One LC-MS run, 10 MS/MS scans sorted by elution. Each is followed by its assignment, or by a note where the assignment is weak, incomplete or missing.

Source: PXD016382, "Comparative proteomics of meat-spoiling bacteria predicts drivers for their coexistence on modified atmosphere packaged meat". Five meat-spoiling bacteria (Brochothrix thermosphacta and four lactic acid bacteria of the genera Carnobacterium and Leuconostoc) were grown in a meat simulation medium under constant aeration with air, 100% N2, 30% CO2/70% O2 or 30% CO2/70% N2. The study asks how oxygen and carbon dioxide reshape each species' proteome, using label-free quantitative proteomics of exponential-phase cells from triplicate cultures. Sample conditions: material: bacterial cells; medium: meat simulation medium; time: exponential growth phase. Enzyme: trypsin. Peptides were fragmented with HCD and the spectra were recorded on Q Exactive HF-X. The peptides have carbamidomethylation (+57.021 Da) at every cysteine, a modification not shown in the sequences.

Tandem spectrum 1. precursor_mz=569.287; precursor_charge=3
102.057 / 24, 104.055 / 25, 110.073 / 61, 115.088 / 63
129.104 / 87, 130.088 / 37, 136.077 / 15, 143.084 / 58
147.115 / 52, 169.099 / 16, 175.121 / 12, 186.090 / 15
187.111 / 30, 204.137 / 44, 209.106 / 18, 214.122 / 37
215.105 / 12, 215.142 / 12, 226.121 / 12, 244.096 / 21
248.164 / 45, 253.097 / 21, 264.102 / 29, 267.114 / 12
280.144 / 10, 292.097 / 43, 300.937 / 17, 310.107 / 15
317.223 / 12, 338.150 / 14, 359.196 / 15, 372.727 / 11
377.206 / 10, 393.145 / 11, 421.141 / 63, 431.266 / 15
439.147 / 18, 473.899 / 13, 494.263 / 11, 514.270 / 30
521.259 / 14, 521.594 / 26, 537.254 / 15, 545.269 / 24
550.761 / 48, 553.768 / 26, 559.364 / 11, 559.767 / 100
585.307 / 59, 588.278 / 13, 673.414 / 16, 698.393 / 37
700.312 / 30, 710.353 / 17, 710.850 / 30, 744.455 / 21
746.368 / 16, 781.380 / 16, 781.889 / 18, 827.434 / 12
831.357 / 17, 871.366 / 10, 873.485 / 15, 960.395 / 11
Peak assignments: immonium E = 102.06; immonium M = 104.06; immonium H = 110.07; a2 = 115.09; y1-H2O = 129.10; y1-NH3 = 130.09; immonium Y = 136.08; b2 = 143.08; y1 = 147.12; y2-NH3 = 187.11; y2 = 204.14; b3 = 214.12; int(AAH) = 280.14; y3 = 317.22; y7++ = 372.73; y4 = 431.27; y14+++ = 521.26; y14+++ M+1 = 521.59; b6 = 537.25; y5 = 559.36; y6 = 673.41; b7 = 700.31; y12++ = 710.35; y12++ M+1 = 710.85; y14++ = 781.38; b8 = 831.36; y8 = 873.49; b9 = 960.40
Peptide call: AAAAHDYMEANKNIGK isolated at M+2 (almost certain)
Elemental formula: C72H114N22O24S; Order not shown by the fragments: H5-D6

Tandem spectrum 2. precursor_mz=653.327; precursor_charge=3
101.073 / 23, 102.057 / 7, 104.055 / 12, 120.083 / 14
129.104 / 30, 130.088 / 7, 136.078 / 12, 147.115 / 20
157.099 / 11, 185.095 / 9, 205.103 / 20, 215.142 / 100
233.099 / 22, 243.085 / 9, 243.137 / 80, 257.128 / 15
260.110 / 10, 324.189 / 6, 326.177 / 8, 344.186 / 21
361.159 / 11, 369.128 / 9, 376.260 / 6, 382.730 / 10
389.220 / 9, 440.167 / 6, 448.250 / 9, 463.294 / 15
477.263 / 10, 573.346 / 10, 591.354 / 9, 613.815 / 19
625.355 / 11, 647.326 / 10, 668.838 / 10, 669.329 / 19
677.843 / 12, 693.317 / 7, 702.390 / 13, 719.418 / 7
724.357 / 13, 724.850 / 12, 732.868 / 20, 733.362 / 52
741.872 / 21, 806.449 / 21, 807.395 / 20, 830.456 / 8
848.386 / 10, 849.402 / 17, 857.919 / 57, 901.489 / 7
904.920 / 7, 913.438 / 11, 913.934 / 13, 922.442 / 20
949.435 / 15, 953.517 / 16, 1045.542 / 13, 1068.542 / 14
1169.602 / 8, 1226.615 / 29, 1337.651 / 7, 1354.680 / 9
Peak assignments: immonium Q = 101.07; immonium E = 102.06; immonium M = 104.06; immonium F = 120.08; y1-H2O = 129.10; y1-NH3 = 130.09; y1 = 147.12; int(TM-CO) = 205.10; a2 = 215.14; int(TM) = 233.10; b2 = 243.14; int(QQ) = 257.13; int(MQ) = 260.11; b3-H2O = 326.18; b3 = 344.19; int(TMQ) = 361.16; y3 = 376.26; y4 = 463.29; y8++ = 477.26; y5-H2O = 573.35; y5 = 591.35; y11++ = 613.82; y12-H2O++ = 668.84; y12-NH3++ = 669.33; y12++ = 677.84; y6-NH3 = 702.39; y6 = 719.42; y13-H2O++ = 732.87; y13-NH3++ = 733.36; y13++ = 741.87; y7 = 806.45; y14++ = 807.40; y15-NH3++ = 849.40; y15++ = 857.92; y16-H2O++ = 913.44; y16-NH3++ = 913.93; y16++ = 922.44; y8 = 953.52; y9 = 1068.54; y10 = 1169.60; y11 = 1226.62; y12-NH3 = 1337.65; y12 = 1354.68
Peptide call: IETMQQGTDFSQQSTKK isolated at M+1 (almost certain)
Elemental formula: C81H133N23O31S; Order not shown by the fragments: T15-K16

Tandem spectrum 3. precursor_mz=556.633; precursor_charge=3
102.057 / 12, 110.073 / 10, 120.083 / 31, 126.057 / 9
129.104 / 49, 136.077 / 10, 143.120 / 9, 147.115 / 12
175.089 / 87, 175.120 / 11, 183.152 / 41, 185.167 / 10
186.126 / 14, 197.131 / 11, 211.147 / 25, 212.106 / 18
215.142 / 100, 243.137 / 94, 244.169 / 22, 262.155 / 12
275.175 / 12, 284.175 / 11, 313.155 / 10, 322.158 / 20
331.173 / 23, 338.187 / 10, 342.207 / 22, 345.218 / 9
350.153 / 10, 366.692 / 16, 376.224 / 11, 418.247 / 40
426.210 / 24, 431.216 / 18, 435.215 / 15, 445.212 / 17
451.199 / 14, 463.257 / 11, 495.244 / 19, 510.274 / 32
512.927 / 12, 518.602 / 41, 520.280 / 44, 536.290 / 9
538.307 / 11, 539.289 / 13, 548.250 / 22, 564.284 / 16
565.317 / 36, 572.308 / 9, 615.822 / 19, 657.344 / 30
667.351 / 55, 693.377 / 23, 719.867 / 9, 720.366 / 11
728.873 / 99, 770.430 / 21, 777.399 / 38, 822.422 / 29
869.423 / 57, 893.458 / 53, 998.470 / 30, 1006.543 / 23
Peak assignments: immonium E = 102.06; immonium H = 110.07; immonium F = 120.08; y1 = 175.12; a2 = 183.15; b2 = 211.15; y2 = 262.16; b6++ = 331.17; y6-H2O++ = 338.19; y4 = 418.25; int(PESH) = 451.20; y14+++ = 518.60; int(PPESH) = 548.25; int(PESHL) = 564.28; y5 = 565.32; y10++ = 572.31; y11++ = 615.82; y6 = 693.38; y13-H2O++ = 719.87; y13-NH3++ = 720.37; y13++ = 728.87; y14++ = 777.40; y7 = 822.42; y8 = 893.46; y9 = 1006.54
Peptide call: IPPESHLAEQFGVSR isolated at M+1 (almost certain)
Elemental formula: C74H115N21O23; Order not shown by the fragments: P3-E4, G12-V13

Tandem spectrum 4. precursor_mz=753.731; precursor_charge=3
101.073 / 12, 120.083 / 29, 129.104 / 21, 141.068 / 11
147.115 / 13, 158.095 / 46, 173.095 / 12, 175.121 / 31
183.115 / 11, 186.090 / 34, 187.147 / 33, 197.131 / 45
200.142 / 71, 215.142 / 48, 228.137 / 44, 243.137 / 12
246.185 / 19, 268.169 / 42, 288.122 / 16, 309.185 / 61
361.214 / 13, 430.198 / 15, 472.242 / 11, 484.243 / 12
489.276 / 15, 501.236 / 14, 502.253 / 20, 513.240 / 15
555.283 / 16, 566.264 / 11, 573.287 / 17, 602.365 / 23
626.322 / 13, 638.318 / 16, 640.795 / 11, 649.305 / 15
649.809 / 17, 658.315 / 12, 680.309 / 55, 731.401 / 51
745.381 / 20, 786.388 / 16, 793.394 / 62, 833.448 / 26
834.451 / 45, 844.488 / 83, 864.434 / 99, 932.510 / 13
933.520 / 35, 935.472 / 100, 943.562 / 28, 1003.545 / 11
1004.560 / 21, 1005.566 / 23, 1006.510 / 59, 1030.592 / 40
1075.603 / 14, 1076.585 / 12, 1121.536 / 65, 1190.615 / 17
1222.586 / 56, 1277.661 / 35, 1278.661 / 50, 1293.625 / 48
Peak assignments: immonium Q = 101.07; immonium F = 120.08; y1-H2O = 129.10; y1 = 147.12; a2 = 158.10; b2 = 186.09; y2 = 246.19; y3 = 361.21; y4-NH3 = 472.24; b5-NH3 = 484.24; y4 = 489.28; y5 = 602.37; b12-H2O++ = 649.31; b12-H2O++ M+1 = 649.81; b12++ = 658.32; y6 = 731.40; y7 = 844.49; y8 = 943.56; y9 = 1030.59
Peptide call: NATTIHFSNNQSVIEIQDVK isolated at M+1 (highly likely)
Elemental formula: C97H156N28O34; Order not shown by the fragments: N1-A2, T3-Q11

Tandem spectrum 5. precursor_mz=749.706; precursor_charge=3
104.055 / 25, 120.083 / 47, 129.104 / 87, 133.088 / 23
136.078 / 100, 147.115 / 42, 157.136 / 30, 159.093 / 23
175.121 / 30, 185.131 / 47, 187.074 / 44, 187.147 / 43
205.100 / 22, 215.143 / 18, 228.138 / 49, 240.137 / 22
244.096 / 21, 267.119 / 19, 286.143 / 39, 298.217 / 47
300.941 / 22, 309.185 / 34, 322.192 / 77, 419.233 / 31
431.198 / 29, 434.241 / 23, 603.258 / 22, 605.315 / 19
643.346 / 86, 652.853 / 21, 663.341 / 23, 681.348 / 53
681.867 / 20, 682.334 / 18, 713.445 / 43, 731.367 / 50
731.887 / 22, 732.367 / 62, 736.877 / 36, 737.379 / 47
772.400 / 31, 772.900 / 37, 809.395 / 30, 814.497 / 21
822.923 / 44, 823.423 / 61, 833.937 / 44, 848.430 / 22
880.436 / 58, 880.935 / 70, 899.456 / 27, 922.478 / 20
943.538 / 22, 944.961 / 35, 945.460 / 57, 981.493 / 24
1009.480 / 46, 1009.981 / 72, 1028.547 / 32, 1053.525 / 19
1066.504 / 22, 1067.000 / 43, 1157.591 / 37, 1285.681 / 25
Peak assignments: immonium F = 120.08; immonium Y = 136.08; y1 = 175.12; b2 = 228.14; y11++ = 663.34; y12++ = 736.88; y12++ M+1 = 737.38; y13++ = 772.40; y13++ M+1 = 772.90; y14++ = 822.92; y14++ M+1 = 823.42; y15++ = 880.44; y15++ M+1 = 880.94; y16++ = 944.96; y16++ M+1 = 945.46; y17++ = 1009.48; y17++ M+1 = 1009.98; y18++ = 1066.50; y18++ M+1 = 1067.00
Peptide call: INEEDTAFESFYVRPTNGR isolated at M+2 (almost certain)
Elemental formula: C98H145N27O34; Order not shown by the fragments: E9-G18

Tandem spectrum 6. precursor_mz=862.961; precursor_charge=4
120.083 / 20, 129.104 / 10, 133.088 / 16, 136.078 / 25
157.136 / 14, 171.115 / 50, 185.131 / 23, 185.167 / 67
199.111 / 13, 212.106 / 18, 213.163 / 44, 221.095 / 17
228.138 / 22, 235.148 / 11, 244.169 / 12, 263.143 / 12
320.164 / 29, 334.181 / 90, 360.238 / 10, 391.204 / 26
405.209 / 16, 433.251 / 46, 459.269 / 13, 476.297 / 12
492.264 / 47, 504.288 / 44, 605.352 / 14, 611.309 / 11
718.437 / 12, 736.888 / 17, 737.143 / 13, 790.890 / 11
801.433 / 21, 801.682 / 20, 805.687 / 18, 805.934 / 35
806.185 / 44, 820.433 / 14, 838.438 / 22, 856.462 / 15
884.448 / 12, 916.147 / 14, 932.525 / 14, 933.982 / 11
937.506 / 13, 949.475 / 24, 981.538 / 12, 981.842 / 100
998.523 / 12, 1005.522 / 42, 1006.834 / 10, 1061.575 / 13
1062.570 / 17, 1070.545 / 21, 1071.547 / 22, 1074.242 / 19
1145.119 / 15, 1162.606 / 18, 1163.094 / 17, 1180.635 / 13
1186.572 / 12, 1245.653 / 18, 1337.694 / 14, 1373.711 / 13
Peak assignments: immonium Y = 136.08; b2 = 228.14; y5 = 611.31; y31++++ = 805.93; y31++++ M+1 = 806.19; y8 = 838.44; y17++ = 856.46; y9 = 937.51; b20-NH3++ = 1062.57; y31+++ = 1074.24; y11-NH3 = 1162.61
Peptide call: INPN[Deamidated]TEVLTQEGTPIKGLYAAGELVGGLHGQNR isolated at M+1 (about even); INPNTEVLTQ[Deamidated]EGTPIKGLYAAGELVGGLHGQNR isolated at M+1 (less likely); INPNTEVLTQEGTPIKGLYAAGELVGGLHGQNR isolated at M+2 (less likely)

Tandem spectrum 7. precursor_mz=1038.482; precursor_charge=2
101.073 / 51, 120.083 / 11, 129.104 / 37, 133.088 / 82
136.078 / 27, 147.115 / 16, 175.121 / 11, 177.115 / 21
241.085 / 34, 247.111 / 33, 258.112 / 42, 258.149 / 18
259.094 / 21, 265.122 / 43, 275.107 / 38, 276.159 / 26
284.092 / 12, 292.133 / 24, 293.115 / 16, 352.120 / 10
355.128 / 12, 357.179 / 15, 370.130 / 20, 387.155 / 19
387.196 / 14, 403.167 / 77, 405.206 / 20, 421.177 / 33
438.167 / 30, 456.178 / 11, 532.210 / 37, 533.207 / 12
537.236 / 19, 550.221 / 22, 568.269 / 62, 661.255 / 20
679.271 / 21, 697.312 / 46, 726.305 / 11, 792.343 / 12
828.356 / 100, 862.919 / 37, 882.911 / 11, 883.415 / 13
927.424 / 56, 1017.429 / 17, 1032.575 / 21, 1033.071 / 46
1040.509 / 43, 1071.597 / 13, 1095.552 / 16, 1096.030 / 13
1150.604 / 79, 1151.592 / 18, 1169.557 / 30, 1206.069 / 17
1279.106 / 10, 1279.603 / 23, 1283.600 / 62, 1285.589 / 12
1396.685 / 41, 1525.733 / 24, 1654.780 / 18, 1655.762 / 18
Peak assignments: immonium Q = 101.07; y1-H2O = 129.10; immonium Y = 136.08; y1 = 147.12; int(EE-H2O) = 241.09; int(QE) = 258.11; y2-H2O = 258.15; int(EE) = 259.09; a2 = 265.12; b2-H2O = 275.11; y2 = 276.16; int(YQ) = 292.13; b2 = 293.12; int(ELN) = 357.18; int(QEE) = 387.16; y3-H2O = 387.20; b3-H2O = 403.17; y3 = 405.21; b3 = 421.18; b4-H2O = 532.21; b4 = 550.22; y4 = 568.27; b5-H2O = 661.26; b5 = 679.27; y5 = 697.31; y6 = 828.36; y14-H2O++ = 882.91; y14-NH3++ = 883.42; y7 = 927.42; b8-H2O = 1017.43; y8 = 1040.51; y9 = 1169.56; y10 = 1283.60; y11 = 1396.69; y12 = 1525.73; y13 = 1654.78
Peptide call: EYQEELNELVMEYEEK isolated at M+1 (almost certain)
Elemental formula: C90H135N19O35S; Order not shown by the fragments: E1-Y2

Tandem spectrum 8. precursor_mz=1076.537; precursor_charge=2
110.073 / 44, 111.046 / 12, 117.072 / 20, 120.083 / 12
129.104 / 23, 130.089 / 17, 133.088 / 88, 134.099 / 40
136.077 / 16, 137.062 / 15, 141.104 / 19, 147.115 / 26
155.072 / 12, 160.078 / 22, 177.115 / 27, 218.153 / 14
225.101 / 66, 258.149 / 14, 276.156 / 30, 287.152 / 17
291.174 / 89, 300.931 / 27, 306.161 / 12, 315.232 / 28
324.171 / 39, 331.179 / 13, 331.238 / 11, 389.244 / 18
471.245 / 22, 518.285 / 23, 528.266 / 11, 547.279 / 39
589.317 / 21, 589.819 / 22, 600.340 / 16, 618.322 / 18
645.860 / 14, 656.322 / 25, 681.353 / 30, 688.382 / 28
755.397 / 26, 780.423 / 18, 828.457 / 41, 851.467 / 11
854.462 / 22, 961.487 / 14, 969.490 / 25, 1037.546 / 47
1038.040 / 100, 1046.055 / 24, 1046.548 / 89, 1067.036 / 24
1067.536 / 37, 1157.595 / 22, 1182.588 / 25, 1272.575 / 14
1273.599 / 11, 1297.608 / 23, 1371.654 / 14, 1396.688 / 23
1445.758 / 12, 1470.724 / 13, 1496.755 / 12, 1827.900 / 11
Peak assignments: immonium H = 110.07; immonium F = 120.08; y1-H2O = 129.10; y1-NH3 = 130.09; immonium Y = 136.08; y1 = 147.12; b2 = 225.10; y2-H2O = 258.15; y2 = 276.16; b3-H2O = 306.16; b3 = 324.17; y3 = 389.24; b4 = 471.25; y4 = 518.29; b5 = 528.27; b6 = 656.32; y5 = 681.35; b7 = 755.40; y6 = 780.42; b8 = 854.46; b9 = 969.49; p-H2O++ = 1067.04; p-NH3++ = 1067.54; y10 = 1182.59; b12 = 1272.58; y11 = 1297.61; b13 = 1371.65; y12 = 1396.69; b14 = 1470.72; y16 = 1827.90
Peptide call: HSVFGQVVDGMDVVYEIEK isolated at M+1 (almost certain)
Elemental formula: C96H147N23O31S; Order not shown by the fragments: H1-S2, G10-D12

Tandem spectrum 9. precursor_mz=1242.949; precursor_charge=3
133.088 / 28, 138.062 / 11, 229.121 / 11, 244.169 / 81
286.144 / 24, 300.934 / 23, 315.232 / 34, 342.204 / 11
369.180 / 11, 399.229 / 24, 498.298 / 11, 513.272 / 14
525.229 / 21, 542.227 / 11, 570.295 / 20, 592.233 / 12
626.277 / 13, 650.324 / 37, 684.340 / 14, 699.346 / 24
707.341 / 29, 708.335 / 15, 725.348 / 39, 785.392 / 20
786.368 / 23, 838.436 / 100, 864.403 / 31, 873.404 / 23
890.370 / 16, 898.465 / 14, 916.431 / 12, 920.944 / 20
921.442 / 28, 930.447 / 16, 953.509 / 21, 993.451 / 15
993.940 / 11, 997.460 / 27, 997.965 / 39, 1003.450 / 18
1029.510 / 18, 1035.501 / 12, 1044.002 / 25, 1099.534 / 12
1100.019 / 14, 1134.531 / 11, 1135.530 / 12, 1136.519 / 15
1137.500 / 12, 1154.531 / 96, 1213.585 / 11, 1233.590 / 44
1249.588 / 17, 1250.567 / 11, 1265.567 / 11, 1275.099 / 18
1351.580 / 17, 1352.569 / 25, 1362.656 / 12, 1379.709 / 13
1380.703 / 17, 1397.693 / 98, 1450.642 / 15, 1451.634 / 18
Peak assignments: int(LD) = 229.12; y2 = 244.17; int(ILD) = 342.20; int(PDGV) = 369.18; y5 = 513.27; b4 = 525.23; y6 = 570.30; int(PYDTD) = 592.23; b5 = 626.28; y7 = 684.34; y14++ = 699.35; b6-H2O = 707.34; b6 = 725.35; y8 = 785.39; b7 = 838.44; b15-H2O++ = 864.40; b15++ = 873.40; y9 = 898.47; b16-H2O++ = 920.94; b16-NH3++ = 921.44; y10 = 1029.51; b18-NH3++ = 1035.50; b18++ = 1044.00; b10 = 1213.59; y14 = 1397.69
Peptide call: NCHLTVLPYDTDSQTILDLQPDGVMLTNGPGDPK isolated at M+2 (more likely than not); NCHLTVLPYDTDSQTILDLQ[Deamidated]PDGVMLTNGPGDPK isolated at M+1 (less likely)

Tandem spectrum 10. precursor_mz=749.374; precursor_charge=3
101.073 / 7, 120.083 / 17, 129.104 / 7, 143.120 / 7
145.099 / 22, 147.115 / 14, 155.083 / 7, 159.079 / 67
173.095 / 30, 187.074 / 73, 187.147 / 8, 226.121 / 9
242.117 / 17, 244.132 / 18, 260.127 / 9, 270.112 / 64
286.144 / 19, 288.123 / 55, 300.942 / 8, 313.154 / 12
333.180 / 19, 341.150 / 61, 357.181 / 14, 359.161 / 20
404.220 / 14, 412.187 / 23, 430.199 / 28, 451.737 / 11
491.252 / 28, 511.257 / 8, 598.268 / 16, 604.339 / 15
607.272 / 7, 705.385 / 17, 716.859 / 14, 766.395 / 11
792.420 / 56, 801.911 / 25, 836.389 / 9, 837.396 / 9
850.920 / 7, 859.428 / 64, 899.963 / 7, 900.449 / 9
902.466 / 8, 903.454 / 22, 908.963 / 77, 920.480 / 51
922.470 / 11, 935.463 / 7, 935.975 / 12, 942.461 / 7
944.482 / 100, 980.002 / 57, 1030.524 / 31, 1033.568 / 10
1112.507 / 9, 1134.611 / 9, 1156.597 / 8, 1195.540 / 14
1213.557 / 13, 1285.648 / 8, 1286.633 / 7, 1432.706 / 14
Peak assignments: immonium Q = 101.07; immonium F = 120.08; y1-H2O = 129.10; int(AT-CO) = 145.10; y1 = 147.12; int(AT-H2O) = 155.08; a2 = 159.08; int(AT) = 173.10; b2 = 187.07; int(ATA-H2O) = 226.12; int(ATA) = 244.13; a3 = 260.13; b3-H2O = 270.11; int(AVD) = 286.14; b3 = 288.12; y3 = 333.18; b4-H2O = 341.15; int(AAVD) = 357.18; b4 = 359.16; y4 = 404.22; b5-H2O = 412.19; b5 = 430.20; y9-H2O++ = 451.74; y5 = 491.25; b6-H2O = 511.26; y6 = 604.34; y7 = 705.39; y13++ = 716.86; y14++ = 766.40; y8 = 792.42; y15++ = 801.91; y16-NH3++ = 850.92; y16++ = 859.43; y17-H2O++ = 899.96; y17-NH3++ = 900.45; y9-H2O = 902.47; y9-NH3 = 903.45; y17++ = 908.96; y9 = 920.48; y18-NH3++ = 935.98; y18++ = 944.48; y19++ = 980.00; y20++ = 1030.52; y10 = 1033.57; b11 = 1112.51; y11 = 1134.61; b12-H2O = 1195.54; b12 = 1213.56; y12 = 1285.65; y13 = 1432.71
Peptide call: DATAAVDAVFETIQSTLSAGEK + a sodium ion in place of a proton (+21.982 Da) (site open) (highly likely)